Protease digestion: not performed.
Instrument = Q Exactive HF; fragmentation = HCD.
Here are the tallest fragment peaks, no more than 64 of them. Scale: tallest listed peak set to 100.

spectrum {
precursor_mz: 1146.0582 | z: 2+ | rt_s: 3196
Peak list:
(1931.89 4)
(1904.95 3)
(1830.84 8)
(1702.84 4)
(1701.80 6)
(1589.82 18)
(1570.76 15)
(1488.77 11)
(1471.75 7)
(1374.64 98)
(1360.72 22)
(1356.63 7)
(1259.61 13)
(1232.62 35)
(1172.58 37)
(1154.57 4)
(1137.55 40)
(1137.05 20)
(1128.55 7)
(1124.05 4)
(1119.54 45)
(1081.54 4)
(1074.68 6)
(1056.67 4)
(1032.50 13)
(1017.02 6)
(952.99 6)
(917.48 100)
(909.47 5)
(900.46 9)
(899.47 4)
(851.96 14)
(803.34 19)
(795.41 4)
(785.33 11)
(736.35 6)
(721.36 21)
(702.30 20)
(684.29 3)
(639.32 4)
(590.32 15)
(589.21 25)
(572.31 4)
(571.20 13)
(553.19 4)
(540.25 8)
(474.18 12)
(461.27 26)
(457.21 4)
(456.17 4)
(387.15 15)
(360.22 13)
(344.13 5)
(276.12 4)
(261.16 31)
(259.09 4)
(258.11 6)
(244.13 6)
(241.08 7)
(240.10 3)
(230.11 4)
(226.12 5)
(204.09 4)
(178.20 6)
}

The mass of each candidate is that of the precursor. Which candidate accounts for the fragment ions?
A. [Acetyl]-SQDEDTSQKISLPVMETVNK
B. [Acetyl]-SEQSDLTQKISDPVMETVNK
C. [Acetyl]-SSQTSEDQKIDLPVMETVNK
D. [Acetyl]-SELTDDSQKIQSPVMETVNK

Choice B ([Acetyl]-SEQSDLTQKISDPVMETVNK). Ion types: b and y; matched: 14 for A, 33 for B, 13 for C and 15 for D.

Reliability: very high, 99%
Annotation: int. TQ (230.11); int. EQ-H2O (240.10); b2-H2O (241.08); y2-NH3 (244.13); int. EQ (258.11); b2 (259.09); y2 (261.16); y3 (360.22); b3 (387.15); b4-H2O (456.17); int. PVME (457.21); y4 (461.27); b4 (474.18); b5-H2O (571.20); y5-H2O (572.31); b5 (589.21); y5 (590.32); b6-H2O (684.29); b6 (702.30); y6 (721.36); b13^2+ (736.35); b7-H2O (785.33); y14^2+ (795.41); b7 (803.34); y15^2+ (851.96); y8-H2O (899.47); y8-NH3 (900.46); y16^2+ (909.47); y8 (917.48); y17^2+ (952.99); y18^2+ (1017.02); y9 (1032.50); y19^2+ (1081.54); y10 (1119.54); prec-H2O^2+ (1137.05); prec-NH3^2+ (1137.55); b10-H2O (1154.57); b10 (1172.58); y11 (1232.62); b11 (1259.61); b12-H2O (1356.63); y12 (1360.72); b12 (1374.64); y13-NH3 (1471.75); y13 (1488.77); b14 (1570.76); y14 (1589.82); b15 (1701.80); b16 (1830.84); y17 (1904.95); b17 (1931.89)